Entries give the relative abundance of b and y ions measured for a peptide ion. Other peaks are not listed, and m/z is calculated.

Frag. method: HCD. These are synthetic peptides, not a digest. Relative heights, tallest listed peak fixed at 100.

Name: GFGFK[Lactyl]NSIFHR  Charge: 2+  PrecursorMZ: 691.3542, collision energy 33
175.1190 53 y1+
205.0972 30 b2+
262.1186 31 b3+
312.1779 29 y2+
330.1848 2 y5++
409.1870 3 b4+
459.2463 45 y3+
462.2347 6 b8++
487.2643 12 y7++
560.7985 10 y8++
572.3303 18 y4+
589.3093 14 y9++
609.3031 5 b5+
659.3624 40 y5+
662.8435 3 y10++
773.4053 100 y6+
973.5214 68 y7+
1120.5898 13 y8+
1177.6113 46 y9+
1207.5895 2 b10+

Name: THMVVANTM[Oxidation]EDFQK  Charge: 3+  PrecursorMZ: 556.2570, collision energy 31
147.1128 60 y1+
235.1150 5 b4++
239.1139 100 b2+
275.1714 10 y2+
284.6492 3 b5++
370.1544 50 b3+
377.1892 1 b7++
422.2398 15 y3+
457.6998 8 y7++
469.2228 40 b4+
537.2667 22 y4+
568.2912 34 b5+
623.2656 4 b11++
639.3283 16 b6+
666.3093 51 y5+
753.3712 20 b7+
783.3580 5 y13++
813.3447 15 y6+
854.4189 3 b8+
914.3924 8 y7+
1028.4353 2 y8+

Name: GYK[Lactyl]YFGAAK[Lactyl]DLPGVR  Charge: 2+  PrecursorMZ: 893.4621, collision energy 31
175.1190 49 y1+
221.0921 19 b2+
421.2082 100 b3+
428.2616 49 y4+
430.2029 1 b7++
528.2958 4 y10++
541.3456 35 y5+
584.2715 7 b4+
656.3726 11 y6+
728.3614 3 b12++
731.3399 13 b5+
788.3614 6 b6+
856.4887 19 y7+
864.9514 3 y14++
927.5258 20 y8+
998.5629 8 y9+
1055.5844 38 y10+
1130.5516 1 b9+
1202.6528 41 y11+
1245.5786 1 b10+
1365.7162 22 y12+

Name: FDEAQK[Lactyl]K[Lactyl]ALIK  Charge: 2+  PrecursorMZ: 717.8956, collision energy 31
147.1128 100 y1+
260.1969 14 y2+
263.1026 25 b2+
373.2809 9 y3+
392.1452 11 b3+
444.3181 12 y4+
463.1823 6 b4+
486.8080 1 y7++
522.3266 1 y8++
588.3008 1 b9++
591.2409 2 b5+
644.4341 13 y5+
844.5502 16 y6+
972.6088 10 y7+
991.4731 1 b7+
1043.6459 8 y8+
1062.5103 1 b8+
1175.5942 2 b9+
1287.7155 6 y10+

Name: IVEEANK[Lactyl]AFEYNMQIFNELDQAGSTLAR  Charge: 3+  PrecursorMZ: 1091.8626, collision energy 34
175.1190 41 y1+
213.1598 32 b2+
246.1561 34 y2+
342.2024 14 b3+
359.2401 22 y3+
460.2878 19 y4+
471.2449 11 b4+
542.2820 9 b5+
547.3198 25 y5+
604.3413 100 y6+
656.3250 14 b6+
675.3784 68 y7+
803.4370 93 y8+
806.3716 3 b13++
856.4411 38 b7+
918.4639 98 y9+
927.4782 31 b8+
1031.5480 81 y10+
1057.4987 5 b17++
1074.5466 14 b9+
1160.5906 43 y11+
1203.5892 22 b10+
1209.5734 28 y21++
1274.6335 66 y12+
1366.6525 7 b11+
1366.6528 7 y23++
1421.7019 96 y13+
1534.7860 31 y14+
1662.8446 10 y15+
1793.8850 4 y16+

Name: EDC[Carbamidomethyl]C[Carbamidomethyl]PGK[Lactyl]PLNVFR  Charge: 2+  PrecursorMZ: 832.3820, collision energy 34
175.1190 16 y1+
245.0768 4 b2+
322.1874 6 y2+
421.2558 4 y3+
535.2987 8 y4+
550.3166 7 y9++
745.4355 100 y6+
945.5516 5 y7+
1002.5731 14 y8+
1099.6259 100 y9+

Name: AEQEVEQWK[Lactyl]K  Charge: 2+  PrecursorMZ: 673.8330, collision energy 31
147.1128 75 y1+
201.0870 100 b2+
329.1456 40 b3+
347.2289 77 y2+
395.7083 1 y5++
458.1881 37 b4+
509.7638 2 y7++
533.3082 58 y3+
557.2566 12 b5+
573.7931 2 y8++
638.3144 5 y9++
661.3668 34 y4+
686.2991 4 b6+
790.4094 84 y5+
814.3577 4 b7+
889.4778 63 y6+
1018.5204 51 y7+
1146.5790 17 y8+
1200.5531 1 b9+
1275.6216 1 y9+

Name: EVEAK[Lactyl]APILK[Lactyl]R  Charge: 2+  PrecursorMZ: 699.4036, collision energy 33
175.1190 11 y1+
229.1183 12 b2+
349.7316 4 y5++
358.1609 8 b3+
375.2350 5 y2+
385.2502 1 y6++
429.1980 4 b4+
485.3082 1 y7++
488.3191 7 y3+
520.8268 1 y8++
601.4032 3 y4+
629.3141 2 b5+
698.4559 100 y5+
700.3512 1 b6+
769.4930 72 y6+
969.6091 29 y7+
1040.6462 28 y8+
1169.6888 20 y9+

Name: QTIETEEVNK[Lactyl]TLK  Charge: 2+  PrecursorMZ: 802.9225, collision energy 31
147.1128 89 y1+
230.1135 67 b2+
260.1969 7 y2+
343.1976 24 b3+
361.2445 23 y3+
561.3607 23 y4+
567.3060 6 y9++
675.4036 47 y5+
688.3694 18 y11++
774.4720 34 y6+
903.5146 44 y7+
930.4415 5 b8+
1032.5571 46 y8+
1133.6049 78 y9+
1262.6475 100 y10+
1375.7314 42 y11+
1476.7792 3 y12+